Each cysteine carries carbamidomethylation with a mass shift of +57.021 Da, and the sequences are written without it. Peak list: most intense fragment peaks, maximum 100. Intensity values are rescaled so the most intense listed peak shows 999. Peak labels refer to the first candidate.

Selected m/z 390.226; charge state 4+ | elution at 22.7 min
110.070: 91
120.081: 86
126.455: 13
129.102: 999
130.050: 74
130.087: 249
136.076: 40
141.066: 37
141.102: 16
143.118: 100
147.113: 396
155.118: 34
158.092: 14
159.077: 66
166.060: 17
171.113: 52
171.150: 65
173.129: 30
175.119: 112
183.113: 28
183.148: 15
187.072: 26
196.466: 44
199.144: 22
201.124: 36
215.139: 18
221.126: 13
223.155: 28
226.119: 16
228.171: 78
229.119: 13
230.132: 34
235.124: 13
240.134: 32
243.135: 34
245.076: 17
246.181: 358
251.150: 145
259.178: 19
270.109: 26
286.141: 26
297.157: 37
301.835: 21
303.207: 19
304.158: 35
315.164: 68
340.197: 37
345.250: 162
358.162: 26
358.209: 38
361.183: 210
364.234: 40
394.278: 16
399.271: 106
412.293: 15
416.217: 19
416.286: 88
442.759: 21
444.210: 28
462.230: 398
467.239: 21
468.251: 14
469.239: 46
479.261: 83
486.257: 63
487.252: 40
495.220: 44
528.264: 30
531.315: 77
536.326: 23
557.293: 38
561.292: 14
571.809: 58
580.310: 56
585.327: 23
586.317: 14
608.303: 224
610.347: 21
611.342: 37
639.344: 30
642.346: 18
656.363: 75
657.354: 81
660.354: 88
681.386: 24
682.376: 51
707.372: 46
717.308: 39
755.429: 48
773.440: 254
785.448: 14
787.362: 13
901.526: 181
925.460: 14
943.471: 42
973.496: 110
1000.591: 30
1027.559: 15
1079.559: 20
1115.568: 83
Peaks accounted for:
- y1, 147.113
- y2, 246.181
- y3, 345.250
- y3^2, 173.129
- y4, 416.286
- y5, 531.315
- y6, 660.354
- y7, 773.440
- y8, 901.526
- y9, 1000.591
- y10^2, 536.326
- b4, 358.209
- b5, 487.252
- b7, 657.354
- b8, 785.448
- b10, 1027.559
- b11^2, 571.809
- y1-18, 129.102
- y1-17, 130.087
- y2-18, 228.171
- y6-18, 642.346
- y7-18, 755.429
- y8-17^2, 442.759
- b2-17, 183.113
- b3-17, 240.134
- b3-18^2, 120.081
- b4-18, 340.197
- b5-18, 469.239
- b5-18^2, 235.124
- b7-18, 639.344
- internal DAV, 286.141
- internal LED, 358.162
- internal AVKL, 412.293
- internal KLED, 486.257
Suggested sequence: AKGTEAVKLEDAVVK - 99%
PTMs: none | Elemental formula: C68H120N18O23 | Theoretical neutral mass: 1556.8774 Da | Share of listed intensity explained: 53% | Bonds covered: 11 of 14 | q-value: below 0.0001 | Protein's organism: Sordaria macrospora | Residues the ladder does not order: A1-T4

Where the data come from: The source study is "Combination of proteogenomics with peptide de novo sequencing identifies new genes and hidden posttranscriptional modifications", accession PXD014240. Taxonomy: Sordaria macrospora. Sample conditions: strain: R19027 (wild type); genotype: wild type; genome: PRJNA391581; material: mycelium; time: 7 days; medium: BMM liquid medium; method: trypsin digestion, pH 8. Digestion enzyme: trypsin.